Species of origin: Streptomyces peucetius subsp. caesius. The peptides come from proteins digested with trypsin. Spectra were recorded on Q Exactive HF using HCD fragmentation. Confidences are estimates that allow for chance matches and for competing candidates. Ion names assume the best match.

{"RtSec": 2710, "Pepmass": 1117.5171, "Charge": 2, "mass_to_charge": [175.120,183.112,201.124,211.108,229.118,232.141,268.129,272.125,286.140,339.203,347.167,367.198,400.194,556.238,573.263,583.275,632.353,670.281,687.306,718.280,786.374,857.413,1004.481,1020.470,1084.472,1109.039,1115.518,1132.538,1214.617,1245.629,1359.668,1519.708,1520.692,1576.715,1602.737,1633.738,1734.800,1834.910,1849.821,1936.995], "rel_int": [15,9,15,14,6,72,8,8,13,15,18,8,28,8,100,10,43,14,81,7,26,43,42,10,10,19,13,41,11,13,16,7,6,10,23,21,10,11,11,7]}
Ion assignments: y1 175.120, a2 201.124, b2-H2O 211.108, b2 229.118, y2 232.141, b3-H2O 268.129, int(GVD) 272.125, b3 286.140, y3 347.167, b4-H2O 367.198, y5-NH3 556.238, y5 573.263, b6-H2O 583.275, y6-NH3 670.281, y6 687.306, y7 786.374, y8 857.413, y9 1004.481, b11-H2O 1084.472, y10-NH3 1115.518, y10 1132.538, y11 1245.629, y12 1359.668, y13 1519.708, y14 1576.715, y15 1633.738, y16 1734.800, y17 1849.821
Best hit: EVGVDTGGC(+57.02)NIQFAVNPEDGR
Confidence: 99%
Other possibilities: -
Modifications: carbamidomethylation on C9
Molecular formula: C92H144N28O35S
Monoisotopic mass: 2233.0070 Da
Precursor error: +5.7 ppm
Intensity explained: 78%
Cleavages seen: 18 of 20
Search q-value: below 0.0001
Order not fixed by the main ion series: E1-V2, P17-E18